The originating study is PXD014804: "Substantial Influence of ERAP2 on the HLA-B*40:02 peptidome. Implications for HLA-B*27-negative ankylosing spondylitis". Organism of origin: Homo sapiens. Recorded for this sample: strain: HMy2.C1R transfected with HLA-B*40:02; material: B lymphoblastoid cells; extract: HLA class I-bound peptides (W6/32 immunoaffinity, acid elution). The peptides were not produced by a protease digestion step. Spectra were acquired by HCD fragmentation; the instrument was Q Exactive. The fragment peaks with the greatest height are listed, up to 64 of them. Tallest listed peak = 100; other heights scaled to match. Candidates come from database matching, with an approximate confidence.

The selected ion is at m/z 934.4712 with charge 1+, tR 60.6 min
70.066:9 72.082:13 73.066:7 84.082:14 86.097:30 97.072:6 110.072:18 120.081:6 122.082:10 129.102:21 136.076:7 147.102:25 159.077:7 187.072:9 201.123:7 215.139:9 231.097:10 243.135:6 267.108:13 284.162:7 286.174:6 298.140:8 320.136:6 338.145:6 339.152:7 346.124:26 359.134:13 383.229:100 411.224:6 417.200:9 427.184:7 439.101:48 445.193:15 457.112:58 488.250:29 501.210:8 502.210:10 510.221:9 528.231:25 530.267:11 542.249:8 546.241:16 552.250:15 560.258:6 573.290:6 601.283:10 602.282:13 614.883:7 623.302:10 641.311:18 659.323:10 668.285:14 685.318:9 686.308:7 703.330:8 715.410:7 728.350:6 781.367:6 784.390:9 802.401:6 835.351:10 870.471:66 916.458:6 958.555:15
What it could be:
1. TEDVTISAV (99%)
Molecular formula: C39H67N9O17
Calculated mass: 933.4655 Da
Bonds covered: 5 of 8
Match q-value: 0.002
Protein match: Nuclear pore complex protein Nup107 (NUP107, P57740)
Protein's organism: Homo sapiens
Order not shown by the fragments: T1-E2, S7-V9
Assigned peaks: [(231.097, "b2 +TE"), (346.124, "b3 +D"), (445.193, "b4 +V"), (546.241, "b5 +T"), (659.323, "b6 +I"), (427.184, "b4-H2O"), (528.231, "b5-H2O"), (641.311, "b6-H2O"), (728.350, "b7-H2O"), (417.200, "a4"), (916.458, "p-H2O"), (72.082, "Imm-V"), (86.097, "Imm-L/I")]